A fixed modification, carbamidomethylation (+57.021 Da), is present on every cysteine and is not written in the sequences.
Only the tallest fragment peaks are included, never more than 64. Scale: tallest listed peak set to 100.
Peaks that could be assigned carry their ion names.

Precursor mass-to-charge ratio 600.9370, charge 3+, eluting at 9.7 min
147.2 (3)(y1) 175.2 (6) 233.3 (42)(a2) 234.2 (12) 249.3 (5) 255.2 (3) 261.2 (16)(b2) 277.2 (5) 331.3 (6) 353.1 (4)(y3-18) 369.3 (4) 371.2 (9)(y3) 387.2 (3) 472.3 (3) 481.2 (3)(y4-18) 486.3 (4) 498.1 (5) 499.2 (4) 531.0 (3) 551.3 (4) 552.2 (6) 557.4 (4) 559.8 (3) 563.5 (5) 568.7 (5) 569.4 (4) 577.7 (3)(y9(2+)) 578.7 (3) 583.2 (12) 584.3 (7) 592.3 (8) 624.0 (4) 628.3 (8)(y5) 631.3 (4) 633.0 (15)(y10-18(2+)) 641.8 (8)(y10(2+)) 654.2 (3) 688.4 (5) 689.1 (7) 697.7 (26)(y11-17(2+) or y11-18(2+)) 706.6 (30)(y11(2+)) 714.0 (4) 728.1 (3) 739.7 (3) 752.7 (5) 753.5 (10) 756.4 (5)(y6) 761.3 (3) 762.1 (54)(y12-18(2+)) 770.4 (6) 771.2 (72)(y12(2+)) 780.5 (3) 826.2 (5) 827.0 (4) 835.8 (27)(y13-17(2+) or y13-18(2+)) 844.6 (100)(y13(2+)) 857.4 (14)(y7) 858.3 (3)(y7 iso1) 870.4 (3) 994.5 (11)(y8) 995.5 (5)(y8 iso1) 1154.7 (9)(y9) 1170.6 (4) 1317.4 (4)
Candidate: IFEEQCHTQEQHSK (high)
Mods: only the fixed ones
Molecular formula: C75H113N23O27S
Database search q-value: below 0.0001
Protein match: Phosphatidylinositol 3-kinase regulatory subunit gamma (PIK3R3, Q92569)
Organism: Homo sapiens
Order not shown by the fragments: E10-Q11, H12-S13

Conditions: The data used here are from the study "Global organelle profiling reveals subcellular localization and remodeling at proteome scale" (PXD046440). Species listed for the study: Homo sapiens and Human coronavirus OC43. The enzyme used for digestion was trypsin. Measured on Orbitrap Fusion Lumos (HCD). Fragment masses are of low resolution, good to about 0.5 m/z.